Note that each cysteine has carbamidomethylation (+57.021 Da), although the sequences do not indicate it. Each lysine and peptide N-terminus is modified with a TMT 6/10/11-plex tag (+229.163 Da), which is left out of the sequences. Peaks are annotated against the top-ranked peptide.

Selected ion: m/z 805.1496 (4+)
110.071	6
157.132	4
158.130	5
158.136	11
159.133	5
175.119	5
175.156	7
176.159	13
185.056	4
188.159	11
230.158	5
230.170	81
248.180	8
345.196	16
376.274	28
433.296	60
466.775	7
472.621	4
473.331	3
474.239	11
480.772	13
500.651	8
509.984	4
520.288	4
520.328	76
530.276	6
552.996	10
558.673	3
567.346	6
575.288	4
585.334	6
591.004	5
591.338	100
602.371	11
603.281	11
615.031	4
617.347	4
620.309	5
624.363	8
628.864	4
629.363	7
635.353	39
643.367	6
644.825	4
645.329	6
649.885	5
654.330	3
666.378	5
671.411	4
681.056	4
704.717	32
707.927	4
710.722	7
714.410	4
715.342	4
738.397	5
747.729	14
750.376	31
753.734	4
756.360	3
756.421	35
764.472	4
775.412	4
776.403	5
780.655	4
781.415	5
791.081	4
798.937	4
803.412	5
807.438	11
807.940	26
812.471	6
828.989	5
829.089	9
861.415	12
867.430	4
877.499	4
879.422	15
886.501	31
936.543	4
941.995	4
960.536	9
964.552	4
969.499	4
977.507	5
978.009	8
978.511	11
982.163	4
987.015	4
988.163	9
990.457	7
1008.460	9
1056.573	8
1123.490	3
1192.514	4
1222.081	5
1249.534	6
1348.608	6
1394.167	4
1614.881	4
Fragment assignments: 376.27: y1 +K, 433.30: y2 +G, 520.33: y3 +S, 635.35: y4 +D, 750.38: y5 +D, 879.42: y6 +E, 1008.46: y7 +E, 1123.49: y8 +D, 345.20: b1 +D, 474.24: b2 +E, 603.28: b3 +E, 960.54: b4 +K, 480.77: b4²⁺, 707.93: b6²⁺ +PK, 764.47: b7²⁺ +I, 509.98: b7³⁺, 828.99: b8²⁺ +E, 553.00: b8³⁺, 886.50: b9²⁺ +D, 591.34: b9³⁺, 624.36: b10³⁺ +V, 964.55: b11²⁺ +G, 643.37: b11³⁺, 617.35: y4-H2O, 861.42: y6-H2O, 990.46: y7-H2O, 1192.51: y9-H3PO4, 1249.53: y10-H3PO4, 1348.61: y11-H3PO4, 520.29: b5-H2O²⁺, 877.50: b9-H2O²⁺, 1056.57: b13-H3PO4²⁺, 575.29: a3, 780.66: p-H3PO4⁴⁺, 812.47: PKIED internal, 230.17: cleaved tag
Suggested sequence: DEEKPKIEDVGS(+79.97)DEEDDSGK, very strong
Calculated monoisotopic mass: 3216.5734 Da | Error: -1.3 ppm | Intensity explained: 59% | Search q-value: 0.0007 | Order taken from the database: P5-K6

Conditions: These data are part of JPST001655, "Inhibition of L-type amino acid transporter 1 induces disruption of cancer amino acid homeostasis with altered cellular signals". The sample originates from Homo sapiens. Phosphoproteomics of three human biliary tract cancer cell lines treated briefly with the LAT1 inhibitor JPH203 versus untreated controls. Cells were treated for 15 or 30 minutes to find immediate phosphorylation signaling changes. Sample conditions: material: biliary tract cancer cells; strain: KKU-055; time: 30 min; extract: Fe(III)-IMAC phosphopeptide enrichment. The digest was prepared with trypsin. Mass spectrometer: Q Exactive.